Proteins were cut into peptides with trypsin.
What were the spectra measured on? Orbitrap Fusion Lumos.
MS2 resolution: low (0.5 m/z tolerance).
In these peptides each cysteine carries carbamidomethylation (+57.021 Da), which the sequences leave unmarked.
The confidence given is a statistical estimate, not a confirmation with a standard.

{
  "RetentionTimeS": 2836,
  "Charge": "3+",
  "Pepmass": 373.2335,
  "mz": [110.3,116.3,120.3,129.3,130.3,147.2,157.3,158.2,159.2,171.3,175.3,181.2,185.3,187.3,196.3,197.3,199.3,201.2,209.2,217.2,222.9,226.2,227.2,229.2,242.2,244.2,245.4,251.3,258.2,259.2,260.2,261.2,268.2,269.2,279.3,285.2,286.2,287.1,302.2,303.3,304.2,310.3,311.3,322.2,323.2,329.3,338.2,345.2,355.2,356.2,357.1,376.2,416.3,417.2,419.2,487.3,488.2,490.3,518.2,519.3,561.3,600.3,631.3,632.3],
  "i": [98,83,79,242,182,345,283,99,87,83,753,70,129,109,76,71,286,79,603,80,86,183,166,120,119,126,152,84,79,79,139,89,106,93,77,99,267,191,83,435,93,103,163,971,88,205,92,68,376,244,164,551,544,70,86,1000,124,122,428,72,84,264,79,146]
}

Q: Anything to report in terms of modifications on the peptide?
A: No modifications to list.

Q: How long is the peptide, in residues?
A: 10 residues.

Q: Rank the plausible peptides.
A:
- AHLPVLAIQR [very high, 99%]

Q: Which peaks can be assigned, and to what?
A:
imm. H: 110.3
y1: 175.3
a2: 181.2
b2: 209.2
y2-H2O: 285.2
y2: 303.3
b3: 322.2
y3: 416.3
y3 13C: 417.2
b4: 419.2
y4: 487.3
y4 13C: 488.2
b5: 518.2
b5 13C: 519.3
y5: 600.3
b6: 631.3

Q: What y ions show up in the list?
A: y1, y2, y3, y4 and y5.

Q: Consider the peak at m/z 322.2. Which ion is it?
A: The peak at m/z 322.2 is the ion b3, which here means the first 3 residues (AHL), charge 1+.

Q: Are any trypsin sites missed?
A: No missed cleavages.

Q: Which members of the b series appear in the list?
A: b2, b3, b4, b5 and b6.